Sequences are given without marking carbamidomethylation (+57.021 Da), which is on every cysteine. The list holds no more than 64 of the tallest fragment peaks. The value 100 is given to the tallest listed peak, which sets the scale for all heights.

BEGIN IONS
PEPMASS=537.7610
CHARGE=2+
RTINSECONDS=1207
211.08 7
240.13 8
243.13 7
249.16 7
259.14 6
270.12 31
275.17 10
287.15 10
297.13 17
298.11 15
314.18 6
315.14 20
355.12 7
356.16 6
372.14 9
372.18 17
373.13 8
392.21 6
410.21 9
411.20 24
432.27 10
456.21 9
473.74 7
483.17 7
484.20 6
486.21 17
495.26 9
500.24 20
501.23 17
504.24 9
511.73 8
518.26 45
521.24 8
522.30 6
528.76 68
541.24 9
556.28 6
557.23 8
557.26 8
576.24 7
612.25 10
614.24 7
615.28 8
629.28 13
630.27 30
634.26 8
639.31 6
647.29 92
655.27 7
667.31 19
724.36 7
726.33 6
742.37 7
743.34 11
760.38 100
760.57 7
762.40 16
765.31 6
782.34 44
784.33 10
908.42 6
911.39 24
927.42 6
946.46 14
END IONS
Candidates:
1. QWLEQDQK, 99%
Molecular formula: C47H71N13O16
Calculated monoisotopic mass: 1073.5142 Da
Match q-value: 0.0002
Source protein: Portal protein (11, Q9B0B0)
Position in protein: 446-453
Neutral mass: 1073.507 Da
Order not fixed by the main ion series: Q5-D6, Q7-K8
Marked peaks:
ion	m/z
internal LE	243.13
y2+	275.17
a2+	287.15
b2-H2O+	297.13
b2-NH3+	298.11
b2+	315.14
internal EQD-H2O	355.12
y3-H2O+	372.18
internal EQD	373.13
b3-H2O+	410.21
b3-NH3+	411.20
y7++	473.74
y4-H2O+	500.24
y4-NH3+	501.23
y4+	518.26
precursor-H2O++	528.76
b4+	557.26
y5-H2O+	629.28
y5-NH3+	630.27
y5+	647.29
b5-H2O+	667.31
y6-H2O+	742.37
y6-NH3+	743.34
y6+	760.38
b6-H2O+	782.34
b7-NH3+	911.39
y7+	946.46

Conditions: Origin (species): Mycobacterium phage Bxb1. Sample details: material: purified phage particles; extract: SDS lysate, S-trap tryptic digest. The digestion used trypsin. The mass spectrometer was timsTOF Pro 2.